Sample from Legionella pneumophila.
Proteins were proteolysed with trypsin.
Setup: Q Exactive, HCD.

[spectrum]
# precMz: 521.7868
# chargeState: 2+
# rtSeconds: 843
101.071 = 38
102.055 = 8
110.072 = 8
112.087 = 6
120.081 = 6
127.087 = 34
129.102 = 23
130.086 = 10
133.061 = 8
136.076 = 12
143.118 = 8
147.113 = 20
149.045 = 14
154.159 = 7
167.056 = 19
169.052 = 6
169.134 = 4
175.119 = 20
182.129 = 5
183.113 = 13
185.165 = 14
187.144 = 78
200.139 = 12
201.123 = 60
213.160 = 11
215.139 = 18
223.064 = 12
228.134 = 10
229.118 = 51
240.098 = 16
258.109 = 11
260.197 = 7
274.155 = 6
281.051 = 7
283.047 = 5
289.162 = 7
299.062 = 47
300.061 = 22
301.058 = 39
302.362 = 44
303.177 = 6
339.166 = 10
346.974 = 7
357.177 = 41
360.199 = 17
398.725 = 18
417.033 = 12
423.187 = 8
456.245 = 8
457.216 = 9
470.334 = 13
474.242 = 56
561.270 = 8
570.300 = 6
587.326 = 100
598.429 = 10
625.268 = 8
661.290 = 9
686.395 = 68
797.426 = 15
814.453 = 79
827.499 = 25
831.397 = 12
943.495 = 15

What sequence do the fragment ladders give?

Charge 2+ and m/z 521.7868 put the neutral mass of the precursor at 1041.559 Da.

y fragments, read from the C-terminus, starting with one water and one proton (19.018):
y1 175.119: +156.101 = R
y2 289.162: +114.043 = N
y3 360.199: +71.037 = A
y4 474.242: +114.043 = N
y5 587.326: +113.084 = L/I
y6 686.395: +99.069 = V
y7 814.453: +128.058 = Q
y8 943.495: +129.042 = E
Last y ion to whole peptide (MH+): 99.07 = V

b ions, from the N-terminus, starting at a proton (1.007):
b2 229.118: +228.111 = tentatively D + L/I, or E + V, or M + P, order unknown
b3 357.177: +128.059 = Q
b4 456.245: +99.068 = V

Calculated mass 1041.557 Da; matched peptide VEQVLNANR. The mass differences alone cannot distinguish L from I.

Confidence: 0.99
Interpreted peaks: 101.071 = immonium Q; 102.055 = immonium E; 112.087 = immonium R-NH3; 175.119 = y1; 185.165 = VL-CO internal; 200.139 = QV-CO internal; 201.123 = a2; 213.160 = VL internal; 228.134 = QV internal; 229.118 = b2; 240.098 = EQ-H2O internal; 258.109 = EQ internal; 289.162 = y2; 339.166 = b3-H2O; 357.177 = b3; 360.199 = y3; 456.245 = b4; 457.216 = y4-NH3; 474.242 = y4; 570.300 = y5-NH3; 587.326 = y5; 686.395 = y6; 797.426 = y7-NH3; 814.453 = y7; 943.495 = y8